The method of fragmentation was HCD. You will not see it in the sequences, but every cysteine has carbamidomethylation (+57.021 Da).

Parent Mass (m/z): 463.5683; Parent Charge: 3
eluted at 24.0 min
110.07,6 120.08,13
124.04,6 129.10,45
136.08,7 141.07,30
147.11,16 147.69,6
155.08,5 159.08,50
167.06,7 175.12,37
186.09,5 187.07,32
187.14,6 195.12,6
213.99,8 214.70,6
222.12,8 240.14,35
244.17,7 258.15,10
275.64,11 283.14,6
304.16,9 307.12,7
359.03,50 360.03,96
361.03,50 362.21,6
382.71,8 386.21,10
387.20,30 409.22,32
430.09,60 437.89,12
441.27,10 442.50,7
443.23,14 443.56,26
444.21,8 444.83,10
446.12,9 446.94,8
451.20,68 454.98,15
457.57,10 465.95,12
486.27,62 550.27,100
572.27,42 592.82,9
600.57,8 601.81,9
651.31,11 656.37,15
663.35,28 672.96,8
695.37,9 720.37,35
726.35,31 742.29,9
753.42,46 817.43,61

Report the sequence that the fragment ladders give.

With m/z 463.5683 and charge 3+, the precursor has a neutral mass of 1387.683 Da.

We read the y series from the C-terminus, starting from water plus a proton (19.018):
y1 175.12: +156.10 = R
y2 304.16: +129.04 = E
y3 451.20: +147.04 = M(+15.99)
y4 550.27: +99.07 = V
y5 663.35: +113.08 = L/I
y6 720.37: +57.02 = G
y7 817.43: +97.06 = P
MH+ - last y ion: 571.26 = a stretch that the mass alone does not identify

b series, read from the N-terminus, starting from a proton (1.007):
b ion 187.07: +186.06 = a mass that would fit W, or A + D, or E + G
b ion 444.21: +257.14 = a mass that would fit E + K, or R + T
b ion 572.27: +128.06 = Q
b ion 726.35: +154.08 = a mass that would fit G + P

Together the steps give <gap 186.06><gap 257.14>QPGLVM[Oxidation]ER, with each open stretch written as its mass. I and L are not distinguished.

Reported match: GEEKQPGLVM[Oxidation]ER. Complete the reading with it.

GE accounts for the 186.06 gap (calc. 186.064).
EK accounts for the 257.14 gap (calc. 257.138).
Its calculated mass is 1387.677 Da, and the precursor gives 1387.683.

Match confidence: 99%
Peak assignments: int PG 155.08, a2 159.08, y1 175.12, b2 187.07, int EK-H2O 240.14, int EK 258.15, y4++ 275.64, int QPG 283.14, y2 304.16, int EKQ 386.21, y3-CH4SO 387.20, y7++ 409.22, b4 444.21, y3 451.20, p-H2O+++ 457.57, y4-CH4SO 486.27, y4 550.27, b5 572.27, y10-H2O++ 592.82, y10++ 601.81, b6-H2O 651.31, y6-CH4SO 656.37, y5 663.35, y6 720.37, b7 726.35, y7-CH4SO 753.42, y7 817.43